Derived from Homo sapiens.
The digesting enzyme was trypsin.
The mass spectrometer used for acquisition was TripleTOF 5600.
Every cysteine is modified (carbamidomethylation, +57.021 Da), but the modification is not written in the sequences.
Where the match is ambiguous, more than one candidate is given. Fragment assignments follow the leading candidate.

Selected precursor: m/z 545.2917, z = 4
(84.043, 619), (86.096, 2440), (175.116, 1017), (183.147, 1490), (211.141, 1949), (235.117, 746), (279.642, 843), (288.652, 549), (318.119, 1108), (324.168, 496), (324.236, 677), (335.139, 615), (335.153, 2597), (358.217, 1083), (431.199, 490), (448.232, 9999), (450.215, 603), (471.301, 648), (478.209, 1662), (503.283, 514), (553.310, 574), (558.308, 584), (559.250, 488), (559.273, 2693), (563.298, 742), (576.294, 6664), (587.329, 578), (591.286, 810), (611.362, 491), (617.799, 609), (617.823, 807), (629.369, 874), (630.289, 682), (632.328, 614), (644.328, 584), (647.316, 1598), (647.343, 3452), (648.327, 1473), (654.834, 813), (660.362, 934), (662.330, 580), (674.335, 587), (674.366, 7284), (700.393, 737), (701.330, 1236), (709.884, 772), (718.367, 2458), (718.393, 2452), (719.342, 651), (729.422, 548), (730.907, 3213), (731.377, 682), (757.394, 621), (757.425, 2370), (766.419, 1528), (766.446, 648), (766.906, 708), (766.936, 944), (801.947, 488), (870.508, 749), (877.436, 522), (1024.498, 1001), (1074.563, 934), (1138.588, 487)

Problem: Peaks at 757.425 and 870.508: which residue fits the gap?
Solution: Difference 113.083, in line with leucine or isoleucine (L/I) (residue mass 113.084).

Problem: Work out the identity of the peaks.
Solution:
m/z 175.116: y1 +R
m/z 335.153: y2 +C
m/z 448.232: y3 +I
m/z 576.294: y4 +Q
m/z 288.652: y4 2+
m/z 324.168: y5 2+ +A
m/z 718.367: y6 +A
m/z 654.834: y11 2+
m/z 211.141: b2 +IP
m/z 471.301: b4 +IF
m/z 629.369: b6 +SA
m/z 700.393: b7 +A
m/z 757.425: b8 +G
m/z 870.508: b9 +L
m/z 674.366: b13 2+
m/z 730.907: b14 2+ +I
m/z 766.419: b15 2+ +A
m/z 801.947: b16 2+ +A
m/z 318.119: y2-NH3
m/z 431.199: y3-NH3
m/z 559.273: y4-NH3
m/z 701.330: y6-NH3
m/z 731.377: y13-NH3 2+
m/z 611.362: b6-H2O
m/z 183.147: a2
m/z 478.209: internal-PHNE
m/z 662.330: internal-PHNEIA
m/z 86.096: imm(L/I)

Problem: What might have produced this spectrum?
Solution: IPIFSAAGLPHNEIAAQICR
Match confidence: 0.98
Competing matches: none

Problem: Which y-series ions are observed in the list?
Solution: y1, y2, y3, y4, y5, y6 and y11.